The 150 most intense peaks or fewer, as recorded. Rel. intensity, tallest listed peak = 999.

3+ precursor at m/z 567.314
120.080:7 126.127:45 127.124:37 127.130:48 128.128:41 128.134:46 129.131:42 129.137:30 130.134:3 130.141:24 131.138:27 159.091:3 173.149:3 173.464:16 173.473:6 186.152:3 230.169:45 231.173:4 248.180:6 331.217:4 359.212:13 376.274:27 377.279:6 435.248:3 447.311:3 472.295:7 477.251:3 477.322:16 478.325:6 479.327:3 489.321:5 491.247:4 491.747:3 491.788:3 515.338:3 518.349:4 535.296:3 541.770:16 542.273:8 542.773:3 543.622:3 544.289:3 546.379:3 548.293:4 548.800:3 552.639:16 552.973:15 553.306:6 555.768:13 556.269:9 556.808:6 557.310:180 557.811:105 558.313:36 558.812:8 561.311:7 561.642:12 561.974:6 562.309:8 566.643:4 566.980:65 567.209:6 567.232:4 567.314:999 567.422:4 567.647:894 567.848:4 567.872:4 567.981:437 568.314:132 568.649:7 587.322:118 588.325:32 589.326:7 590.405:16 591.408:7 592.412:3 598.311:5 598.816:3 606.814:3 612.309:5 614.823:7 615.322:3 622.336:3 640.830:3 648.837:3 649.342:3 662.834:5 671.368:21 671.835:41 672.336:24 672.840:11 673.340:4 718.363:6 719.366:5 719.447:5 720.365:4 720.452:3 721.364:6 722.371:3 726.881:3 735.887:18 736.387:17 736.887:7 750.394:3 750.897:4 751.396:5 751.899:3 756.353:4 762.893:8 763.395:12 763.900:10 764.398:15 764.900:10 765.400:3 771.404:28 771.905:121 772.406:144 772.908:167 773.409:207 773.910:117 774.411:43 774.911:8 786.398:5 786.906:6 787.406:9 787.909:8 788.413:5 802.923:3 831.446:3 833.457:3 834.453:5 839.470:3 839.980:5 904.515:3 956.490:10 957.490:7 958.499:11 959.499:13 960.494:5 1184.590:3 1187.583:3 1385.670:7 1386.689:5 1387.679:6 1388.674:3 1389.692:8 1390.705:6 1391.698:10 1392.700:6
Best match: [TMT6plex]-EIDMLQELTK[TMT6plex] plus a sodium ion in place of a proton (+21.982 Da), site not determined
ID confidence: 90%
Protein's organism: Chaetomium thermophilum
Measured neutral mass: 1698.920 Da
Fragment assignments: {"567.314": "precursor^3+", "567.647": "precursor^3+ isotope", "567.981": "precursor^3+ 2nd isotope", "557.310": "y(7)^2+", "568.314": "precursor^3+ 3rd isotope", "587.322": "b(3)", "557.811": "y(7)^2+ isotope", "127.130": "reporter", "128.134": "reporter", "230.169": "intact tag", "126.127": "reporter", "129.131": "reporter", "128.128": "reporter", "127.124": "reporter", "558.313": "y(7)^2+ 2nd isotope", "588.325": "b(3) isotope", "129.137": "reporter", "131.138": "reporter", "376.274": "y(1)", "130.141": "reporter", "671.368": "y(9)^2+", "590.405": "y(3)", "477.322": "y(2)", "959.499": "b(6)", "359.212": "b(1)", "561.642": "precursor-17^3+", "562.309": "precursor-17^3+ 2nd isotope", "558.812": "y(7)^2+ 3rd isotope", "589.326": "b(3) 2nd isotope", "591.408": "y(3) isotope", "561.311": "precursor-18^3+", "614.823": "y(8)^2+", "472.295": "b(2)", "718.363": "b(4)", "561.974": "precursor-17^3+ isotope", "478.325": "y(2) isotope", "377.279": "y(1) isotope", "960.494": "b(6) isotope", "719.366": "b(4) isotope", "720.365": "b(4) 2nd isotope", "231.173": "intact tag isotope", "331.217": "a(1)", "592.412": "y(3) 2nd isotope", "130.134": "reporter", "435.248": "y(5)^2+", "831.446": "b(5)", "615.322": "y(8)^2+ isotope", "491.788": "y(6)^2+", "479.327": "y(2) 2nd isotope"}

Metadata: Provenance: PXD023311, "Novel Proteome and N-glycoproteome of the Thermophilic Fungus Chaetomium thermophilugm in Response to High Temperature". The sample was obtained from Thermochaetoides thermophila. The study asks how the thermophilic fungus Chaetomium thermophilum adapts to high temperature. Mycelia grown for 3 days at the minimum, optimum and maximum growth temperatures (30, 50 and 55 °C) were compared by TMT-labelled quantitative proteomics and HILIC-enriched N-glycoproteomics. The sample: strain: CGMCC 3.17990; material: mycelium; medium: CCM medium; time: 3 days growth; temperature: 30, 50 and 55 °C mixed in one TMT set; fraction: 14. The protease used was trypsin. Fragmentation by HCD; spectra measured on Q Exactive Plus.